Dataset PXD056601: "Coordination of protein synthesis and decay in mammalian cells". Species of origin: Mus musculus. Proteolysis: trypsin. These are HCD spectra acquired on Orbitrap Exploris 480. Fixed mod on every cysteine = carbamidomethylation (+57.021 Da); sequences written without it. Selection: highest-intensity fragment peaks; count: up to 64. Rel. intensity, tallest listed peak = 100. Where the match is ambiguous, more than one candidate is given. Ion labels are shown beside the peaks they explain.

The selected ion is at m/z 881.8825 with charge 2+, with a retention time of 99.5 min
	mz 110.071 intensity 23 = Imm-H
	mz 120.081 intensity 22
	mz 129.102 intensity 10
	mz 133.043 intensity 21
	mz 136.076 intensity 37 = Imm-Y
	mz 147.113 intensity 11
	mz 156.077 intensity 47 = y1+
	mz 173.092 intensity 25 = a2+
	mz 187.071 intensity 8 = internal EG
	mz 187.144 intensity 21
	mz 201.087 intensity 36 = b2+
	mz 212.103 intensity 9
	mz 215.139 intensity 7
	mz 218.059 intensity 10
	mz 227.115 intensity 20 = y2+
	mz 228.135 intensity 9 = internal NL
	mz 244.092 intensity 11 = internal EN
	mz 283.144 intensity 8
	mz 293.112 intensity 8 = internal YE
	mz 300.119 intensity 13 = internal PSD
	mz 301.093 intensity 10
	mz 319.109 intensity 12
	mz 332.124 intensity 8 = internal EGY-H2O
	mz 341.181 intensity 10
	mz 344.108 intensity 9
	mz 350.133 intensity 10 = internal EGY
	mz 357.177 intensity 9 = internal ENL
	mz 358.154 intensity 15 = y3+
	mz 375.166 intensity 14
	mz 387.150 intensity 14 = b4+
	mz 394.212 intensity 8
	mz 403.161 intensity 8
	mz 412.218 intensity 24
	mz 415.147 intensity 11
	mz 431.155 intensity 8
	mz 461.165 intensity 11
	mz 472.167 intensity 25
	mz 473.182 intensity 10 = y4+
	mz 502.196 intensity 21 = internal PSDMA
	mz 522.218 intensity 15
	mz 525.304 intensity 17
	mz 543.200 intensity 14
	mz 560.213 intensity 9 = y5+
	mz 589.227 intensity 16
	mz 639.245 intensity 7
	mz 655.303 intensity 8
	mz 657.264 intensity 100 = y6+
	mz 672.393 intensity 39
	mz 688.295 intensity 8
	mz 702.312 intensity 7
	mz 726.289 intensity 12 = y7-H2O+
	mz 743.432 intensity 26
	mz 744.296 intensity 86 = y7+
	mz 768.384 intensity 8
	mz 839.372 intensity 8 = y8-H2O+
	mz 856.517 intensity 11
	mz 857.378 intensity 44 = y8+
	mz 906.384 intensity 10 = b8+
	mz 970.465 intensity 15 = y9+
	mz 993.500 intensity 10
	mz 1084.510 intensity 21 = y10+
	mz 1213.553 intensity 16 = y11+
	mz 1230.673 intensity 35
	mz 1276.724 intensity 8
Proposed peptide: AEEGYENLLSPSDMAH
Reliability: 99%
PTMs: none
Mass error: -0.6 ppm
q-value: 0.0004
Species: Mus musculus
Neutral mass: 1761.750 Da